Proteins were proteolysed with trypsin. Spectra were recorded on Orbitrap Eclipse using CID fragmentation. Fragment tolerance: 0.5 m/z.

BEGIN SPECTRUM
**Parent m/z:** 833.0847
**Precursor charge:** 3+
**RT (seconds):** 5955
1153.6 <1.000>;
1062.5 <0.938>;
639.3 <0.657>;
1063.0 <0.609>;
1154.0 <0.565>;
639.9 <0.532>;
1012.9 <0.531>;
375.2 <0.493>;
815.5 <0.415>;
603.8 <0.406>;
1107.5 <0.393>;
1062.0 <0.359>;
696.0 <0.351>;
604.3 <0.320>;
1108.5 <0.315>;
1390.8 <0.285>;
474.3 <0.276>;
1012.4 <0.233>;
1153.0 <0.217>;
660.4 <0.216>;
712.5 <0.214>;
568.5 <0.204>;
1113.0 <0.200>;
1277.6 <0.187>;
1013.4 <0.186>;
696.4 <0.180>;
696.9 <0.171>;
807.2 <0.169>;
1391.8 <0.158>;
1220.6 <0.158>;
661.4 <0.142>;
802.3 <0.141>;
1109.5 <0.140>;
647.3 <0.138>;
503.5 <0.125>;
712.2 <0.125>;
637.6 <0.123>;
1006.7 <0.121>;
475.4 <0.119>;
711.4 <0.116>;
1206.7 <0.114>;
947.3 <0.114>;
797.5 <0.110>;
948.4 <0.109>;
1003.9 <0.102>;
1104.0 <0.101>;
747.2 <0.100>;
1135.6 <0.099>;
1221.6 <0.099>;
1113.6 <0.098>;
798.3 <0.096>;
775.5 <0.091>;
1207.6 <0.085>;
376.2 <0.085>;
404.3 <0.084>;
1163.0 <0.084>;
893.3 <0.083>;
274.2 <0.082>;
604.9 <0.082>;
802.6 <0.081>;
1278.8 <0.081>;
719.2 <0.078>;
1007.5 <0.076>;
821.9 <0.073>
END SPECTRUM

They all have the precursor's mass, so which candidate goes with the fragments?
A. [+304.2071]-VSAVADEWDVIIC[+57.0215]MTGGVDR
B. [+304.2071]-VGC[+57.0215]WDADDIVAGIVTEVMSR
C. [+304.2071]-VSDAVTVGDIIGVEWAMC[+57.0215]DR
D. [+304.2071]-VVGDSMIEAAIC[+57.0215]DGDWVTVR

[+304.2071]-VVGDSMIEAAIC[+57.0215]DGDWVTVR, candidate D. Count of matched b and y ions: 8 for A, 5 for B, 2 for C and 17 for D.

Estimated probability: 99%
Ions assigned: 1062.5: b17 2+; 639.3: b10 2+; 1012.9: b16 2+; 375.2: y3; 603.8: b9 2+; 1107.5: y9; 696.0: b11 2+; 1108.5: y9 isotope; 1390.8: b11; 474.3: y4; 1153.0: b19-H2O 2+; 660.4: y5; 568.5: b8 2+; 1277.6: b10; 1391.8: b11 isotope; 1220.6: y10; 503.5: b2; 1006.7: b7; 1206.7: b9; 947.3: y8; 1135.6: b8; 1221.6: y10 isotope; 775.5: y6; 1207.6: b9 isotope; 376.2: y3 isotope; 404.3: b1; 893.3: b6; 274.2: y2; 1278.8: b10 isotope; 1007.5: b7 isotope